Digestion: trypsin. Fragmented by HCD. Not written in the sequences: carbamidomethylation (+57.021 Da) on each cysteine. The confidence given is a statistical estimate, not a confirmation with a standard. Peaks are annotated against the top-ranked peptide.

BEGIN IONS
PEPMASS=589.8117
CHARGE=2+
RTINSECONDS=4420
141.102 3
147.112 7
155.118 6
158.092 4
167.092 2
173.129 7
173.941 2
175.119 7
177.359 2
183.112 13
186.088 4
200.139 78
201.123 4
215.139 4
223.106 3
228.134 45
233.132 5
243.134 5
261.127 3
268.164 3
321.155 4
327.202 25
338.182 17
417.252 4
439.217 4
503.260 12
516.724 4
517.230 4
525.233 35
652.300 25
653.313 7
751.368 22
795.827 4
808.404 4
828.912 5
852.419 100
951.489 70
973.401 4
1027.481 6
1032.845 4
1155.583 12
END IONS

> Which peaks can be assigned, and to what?
852.419 → y7
200.139 → a2
951.489 → y8
228.134 → b2
327.202 → b3
652.300 → y5
751.368 → y6
338.182 → y2
183.112 → internal VT-H2O
175.119 → y1
173.129 → internal VT-CO
201.123 → internal VT
321.155 → y2-NH3
186.088 → internal NA
158.092 → y1-NH3

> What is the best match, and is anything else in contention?
NLVTVNAEYR
Confidence: almost certain, 99%

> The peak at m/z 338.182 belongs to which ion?
The ion y2 accounts for m/z 338.182: the last 2 residues (YR), charge 1+.

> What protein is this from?
TolB protein (B9G79_15270, A0A1Z3NBI1, Bdellovibrio bacteriovorus), residues 875 to 884.

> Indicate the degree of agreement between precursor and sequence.
Since the calculated m/z is 589.8118, the error works out to -0.2 ppm.

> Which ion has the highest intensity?
The ion y7 gives the peak at m/z 852.419; it corresponds to the last 7 residues (TVNAEYR), charge 1+.